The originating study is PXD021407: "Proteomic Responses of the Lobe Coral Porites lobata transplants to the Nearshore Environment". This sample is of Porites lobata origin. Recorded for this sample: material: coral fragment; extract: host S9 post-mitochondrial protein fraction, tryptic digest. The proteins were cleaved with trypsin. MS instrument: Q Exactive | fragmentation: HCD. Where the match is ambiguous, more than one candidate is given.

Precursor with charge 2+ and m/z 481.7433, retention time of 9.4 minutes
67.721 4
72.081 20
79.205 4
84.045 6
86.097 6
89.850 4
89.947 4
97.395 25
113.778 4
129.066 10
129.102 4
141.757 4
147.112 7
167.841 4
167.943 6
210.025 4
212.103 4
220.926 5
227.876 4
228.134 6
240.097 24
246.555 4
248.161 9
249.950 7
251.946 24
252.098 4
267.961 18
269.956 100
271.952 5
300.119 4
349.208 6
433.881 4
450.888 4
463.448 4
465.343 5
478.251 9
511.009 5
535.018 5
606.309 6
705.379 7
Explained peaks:
147.112: y_1
248.161: y_2
349.208: y_3
478.251: y_4
606.309: y_5
705.379: y_6
129.102: y_1-H2O
240.097: b_2-H2O
72.081: immonium V
84.045: immonium E-H2O
Match: EQVQETTK
How sure: secure, 99%
PTMs: none
Share of listed intensity explained: 25%
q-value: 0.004
Protein match: Class II aldolase/adducin N-terminal domain-containing protein (PLOB_00030445, A0ABN8NVV3)
Residues: 324-331
Observed mass: 961.472 Da
Residues the ladder does not order: E1-Q2